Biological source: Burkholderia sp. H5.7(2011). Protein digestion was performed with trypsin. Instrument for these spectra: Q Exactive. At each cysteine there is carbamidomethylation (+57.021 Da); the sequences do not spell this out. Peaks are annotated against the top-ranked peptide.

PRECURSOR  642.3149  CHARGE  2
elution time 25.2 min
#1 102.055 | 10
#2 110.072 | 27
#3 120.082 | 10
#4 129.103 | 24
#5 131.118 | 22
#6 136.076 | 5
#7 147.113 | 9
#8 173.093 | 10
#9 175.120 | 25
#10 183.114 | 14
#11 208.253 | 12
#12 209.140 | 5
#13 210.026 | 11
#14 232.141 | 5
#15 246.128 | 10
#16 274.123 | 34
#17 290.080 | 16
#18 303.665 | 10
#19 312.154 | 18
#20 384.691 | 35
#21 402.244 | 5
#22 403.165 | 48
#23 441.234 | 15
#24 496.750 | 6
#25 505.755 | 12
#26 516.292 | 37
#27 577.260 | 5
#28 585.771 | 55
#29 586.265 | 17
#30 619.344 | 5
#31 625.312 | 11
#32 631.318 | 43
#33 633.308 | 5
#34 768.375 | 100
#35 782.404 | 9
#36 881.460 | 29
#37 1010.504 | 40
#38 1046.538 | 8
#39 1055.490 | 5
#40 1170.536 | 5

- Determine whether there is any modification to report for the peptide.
  No.

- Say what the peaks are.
  768.375 -> y7, 585.771 -> y10²⁺, 403.165 -> b3, 631.318 -> y6, 1010.504 -> y9, 516.292 -> y5, 384.691 -> y7²⁺, 274.123 -> b2, 881.460 -> y8, 110.072 -> imm H, 175.120 -> y1, 290.080 -> int CE, 441.234 -> y8²⁺, 505.755 -> y9²⁺, 246.128 -> a2, 102.055 -> imm E, 496.750 -> y9-H2O²⁺, 232.141 -> y2, 633.308 -> prec-H2O²⁺, 1170.536 -> y10, 402.244 -> y4, 577.260 -> y10-NH3²⁺

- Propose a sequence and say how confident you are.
  LCEIHDNGIGR (99%)

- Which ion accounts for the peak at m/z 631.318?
  Identity of m/z 631.318: y6 - the last 6 residues (DNGIGR), charge 1+.

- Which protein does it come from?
  Alkyl hydroperoxide reductase C (ahpC, A0A8I1DRX1, Burkholderia cepacia), residues 133 to 143; number of other genes with the same peptide: 5.

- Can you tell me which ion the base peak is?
  At m/z 768.375 the ion is y7, which denotes the last 7 residues (HDNGIGR), charge 1+.